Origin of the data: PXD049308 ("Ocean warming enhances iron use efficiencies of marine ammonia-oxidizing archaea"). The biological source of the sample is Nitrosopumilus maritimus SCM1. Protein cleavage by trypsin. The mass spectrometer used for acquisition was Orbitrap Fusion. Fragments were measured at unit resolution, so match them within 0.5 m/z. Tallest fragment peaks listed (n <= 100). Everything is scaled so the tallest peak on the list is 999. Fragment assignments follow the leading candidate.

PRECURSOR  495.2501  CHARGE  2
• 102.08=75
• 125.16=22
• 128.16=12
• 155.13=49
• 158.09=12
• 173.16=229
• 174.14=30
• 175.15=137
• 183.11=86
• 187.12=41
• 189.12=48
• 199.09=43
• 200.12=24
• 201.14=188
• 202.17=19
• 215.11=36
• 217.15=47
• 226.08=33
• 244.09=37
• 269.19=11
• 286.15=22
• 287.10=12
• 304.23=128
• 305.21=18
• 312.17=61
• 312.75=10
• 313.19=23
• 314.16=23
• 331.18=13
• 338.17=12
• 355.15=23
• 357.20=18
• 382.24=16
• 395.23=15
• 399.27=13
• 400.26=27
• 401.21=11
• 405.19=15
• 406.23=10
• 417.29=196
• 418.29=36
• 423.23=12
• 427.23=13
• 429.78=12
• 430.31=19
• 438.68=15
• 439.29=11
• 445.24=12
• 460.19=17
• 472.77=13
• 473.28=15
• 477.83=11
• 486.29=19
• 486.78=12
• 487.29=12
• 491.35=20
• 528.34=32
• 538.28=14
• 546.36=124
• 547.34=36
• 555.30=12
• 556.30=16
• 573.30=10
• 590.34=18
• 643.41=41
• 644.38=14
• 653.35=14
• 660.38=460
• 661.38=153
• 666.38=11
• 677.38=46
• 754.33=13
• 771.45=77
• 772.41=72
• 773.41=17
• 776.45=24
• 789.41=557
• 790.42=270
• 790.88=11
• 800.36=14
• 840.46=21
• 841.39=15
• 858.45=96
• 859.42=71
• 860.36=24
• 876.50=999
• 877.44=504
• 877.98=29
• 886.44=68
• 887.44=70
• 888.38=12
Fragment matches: {"y1": 175.15, "y2": 304.23, "y3": 417.29, "y4": 546.36, "y5": 660.38, "y6": 789.41, "y7": 876.50, "b2": 201.14, "y2-H2O": 286.15, "y3-NH3": 400.26, "y4-H2O": 528.34, "y5-NH3": 643.41, "y6-H2O": 771.45, "y7-H2O": 858.45, "b2-H2O": 183.11, "b3-H2O": 312.17, "a2": 173.16, "y3 13C": 418.29, "y4 13C": 547.34, "y5-NH3 13C": 644.38, "y5 13C": 661.38, "y6 13C": 790.42, "y7 13C": 877.44}
Sequence: LSENELER (0.99)
Modifications: none | Chemical formula: C40H68N12O17 | Share of listed intensity explained: 74% | Cleavages seen: 7 of 7 | From protein: Glutamate dehydrogenase (Nmar_1312, A9A2G9) | Taxon: Nitrosopumilus maritimus